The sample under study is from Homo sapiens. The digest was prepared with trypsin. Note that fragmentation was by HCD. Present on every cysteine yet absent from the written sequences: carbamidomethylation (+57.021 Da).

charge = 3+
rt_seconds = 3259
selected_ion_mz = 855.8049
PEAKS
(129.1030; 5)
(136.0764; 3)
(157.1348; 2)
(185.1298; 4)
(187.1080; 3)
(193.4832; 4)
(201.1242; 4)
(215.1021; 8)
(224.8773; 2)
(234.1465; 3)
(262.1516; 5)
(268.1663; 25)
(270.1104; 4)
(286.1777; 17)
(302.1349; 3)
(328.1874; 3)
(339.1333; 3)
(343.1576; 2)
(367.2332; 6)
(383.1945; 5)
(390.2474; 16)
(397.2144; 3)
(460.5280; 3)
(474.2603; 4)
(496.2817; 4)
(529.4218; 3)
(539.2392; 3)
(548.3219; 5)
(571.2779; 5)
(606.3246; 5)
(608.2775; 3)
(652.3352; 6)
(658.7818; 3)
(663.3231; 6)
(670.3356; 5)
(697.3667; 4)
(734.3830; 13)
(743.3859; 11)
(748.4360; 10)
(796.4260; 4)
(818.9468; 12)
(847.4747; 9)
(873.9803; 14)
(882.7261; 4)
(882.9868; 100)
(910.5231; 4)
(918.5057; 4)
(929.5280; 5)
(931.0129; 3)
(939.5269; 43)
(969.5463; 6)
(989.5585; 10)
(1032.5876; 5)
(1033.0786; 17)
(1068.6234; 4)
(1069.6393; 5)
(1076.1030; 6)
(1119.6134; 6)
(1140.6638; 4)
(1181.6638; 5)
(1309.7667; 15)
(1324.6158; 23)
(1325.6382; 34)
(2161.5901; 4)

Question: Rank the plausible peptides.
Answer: VDLSSSVLPGDSVGLAVILHTDSRK
Probability correct: 99%

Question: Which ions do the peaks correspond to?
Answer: {"129.1030": "y(1)-H2O+", "157.1348": "int. LA-CO", "185.1298": "int. LA", "187.1080": "a(2)+", "201.1242": "int. LS", "215.1021": "b(2)+", "268.1663": "int. LPG", "270.1104": "int. PGD", "302.1349": "int. DSV", "328.1874": "b(3)+", "367.2332": "int. VLPG", "383.1945": "int. LPGD", "390.2474": "y(3)+", "397.2144": "b(4)-H2O+", "571.2779": "b(6)-H2O+", "606.3246": "y(5)+", "670.3356": "b(7)-H2O+", "743.3859": "y(6)+", "748.4360": "y(14)++", "873.9803": "y(17)-H2O++", "882.9868": "y(17)++", "931.0129": "y(18)-NH3++", "939.5269": "y(18)++", "969.5463": "y(8)+", "1032.5876": "y(20)++", "1068.6234": "y(9)+", "1076.1030": "y(21)++", "1119.6134": "y(22)++", "1309.7667": "y(12)+"}